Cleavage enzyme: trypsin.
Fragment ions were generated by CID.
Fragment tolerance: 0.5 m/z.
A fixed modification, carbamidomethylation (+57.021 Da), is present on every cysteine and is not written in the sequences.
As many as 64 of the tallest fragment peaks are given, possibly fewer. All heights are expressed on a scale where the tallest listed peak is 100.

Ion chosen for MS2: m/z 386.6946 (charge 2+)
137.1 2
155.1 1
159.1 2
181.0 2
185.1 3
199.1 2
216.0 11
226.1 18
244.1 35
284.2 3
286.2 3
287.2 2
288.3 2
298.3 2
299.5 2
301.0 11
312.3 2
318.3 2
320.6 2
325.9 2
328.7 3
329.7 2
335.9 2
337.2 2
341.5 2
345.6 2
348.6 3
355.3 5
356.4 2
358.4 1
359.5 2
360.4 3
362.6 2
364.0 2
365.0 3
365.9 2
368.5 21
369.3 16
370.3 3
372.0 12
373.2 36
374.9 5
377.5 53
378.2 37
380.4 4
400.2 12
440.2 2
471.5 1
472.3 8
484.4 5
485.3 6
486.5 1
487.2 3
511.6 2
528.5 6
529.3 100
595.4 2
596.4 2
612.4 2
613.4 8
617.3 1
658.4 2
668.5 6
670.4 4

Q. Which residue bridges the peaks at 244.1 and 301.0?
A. The step is 56.9; glycine (G) has residue mass 57.0 and matches it.

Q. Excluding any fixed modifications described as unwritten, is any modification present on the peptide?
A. Yes, this peptide has a heavy SILAC label on R7.

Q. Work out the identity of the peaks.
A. 185.1 is y1 +R(+10.01), 286.2 is y2 +T, 373.2 is y3 +S, 472.3 is y4 +V, 529.3 is y5 +G, 244.1 is b2 +NE, 301.0 is b3 +G, 400.2 is b4 +V, 487.2 is b5 +S, 355.3 is y3-H2O, 226.1 is b2-H2O, 284.2 is b3-NH3, 216.0 is a2, 377.5 is parent-H2O^2+, 356.4 is y3-H2O isotope

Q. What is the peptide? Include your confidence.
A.
1. NEGVSTR(+10.01) 0.99

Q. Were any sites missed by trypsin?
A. Zero missed sites.